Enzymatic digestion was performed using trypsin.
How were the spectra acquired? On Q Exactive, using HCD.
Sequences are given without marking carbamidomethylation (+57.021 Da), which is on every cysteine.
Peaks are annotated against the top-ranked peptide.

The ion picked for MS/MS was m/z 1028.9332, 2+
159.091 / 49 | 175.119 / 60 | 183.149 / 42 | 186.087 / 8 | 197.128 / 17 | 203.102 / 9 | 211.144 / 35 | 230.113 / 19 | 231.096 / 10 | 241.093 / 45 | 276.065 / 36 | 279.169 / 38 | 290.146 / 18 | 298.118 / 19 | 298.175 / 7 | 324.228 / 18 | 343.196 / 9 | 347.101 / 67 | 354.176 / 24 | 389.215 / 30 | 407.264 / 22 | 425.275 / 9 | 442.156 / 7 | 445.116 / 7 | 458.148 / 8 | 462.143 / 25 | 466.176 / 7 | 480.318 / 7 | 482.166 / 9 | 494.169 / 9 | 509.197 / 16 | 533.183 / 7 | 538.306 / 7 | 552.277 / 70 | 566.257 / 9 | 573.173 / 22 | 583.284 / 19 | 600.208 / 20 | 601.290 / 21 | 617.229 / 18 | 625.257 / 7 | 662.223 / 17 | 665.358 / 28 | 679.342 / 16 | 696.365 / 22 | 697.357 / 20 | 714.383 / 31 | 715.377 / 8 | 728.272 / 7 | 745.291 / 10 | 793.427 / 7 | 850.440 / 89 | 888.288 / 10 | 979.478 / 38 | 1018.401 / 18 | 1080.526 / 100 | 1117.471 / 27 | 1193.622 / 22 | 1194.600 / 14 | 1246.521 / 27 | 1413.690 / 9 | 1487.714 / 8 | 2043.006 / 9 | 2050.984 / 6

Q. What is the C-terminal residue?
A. L/I, leucine or isoleucine.

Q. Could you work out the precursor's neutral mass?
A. By the relation M = (m/z − 1.00728) × 2, M is 2055.852 Da.

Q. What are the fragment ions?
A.
m/z 279.169: y2 +FL
m/z 625.257: y5 +CDA
m/z 186.087: b2 +QG
m/z 617.229: b6
m/z 745.291: b7 +Q
m/z 1018.401: b9 +CL
m/z 1117.471: b10 +V
m/z 1246.521: b11 +E
m/z 600.208: b6-NH3
m/z 728.272: b7-NH3
m/z 888.288: b8-NH3
m/z 159.091: immonium W

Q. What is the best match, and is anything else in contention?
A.
  QGGDCVQCLVEWCDAFL - firm

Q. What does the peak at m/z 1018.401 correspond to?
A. That's b9 at m/z 1018.401, in other words the first 9 residues (QGGDCVQCL), charge 1+.

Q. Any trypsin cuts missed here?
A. Count: 0.

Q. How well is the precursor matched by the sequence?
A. We calculate m/z 1028.9317, so the error is +1.4 ppm.

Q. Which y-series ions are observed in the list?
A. y2 and y5.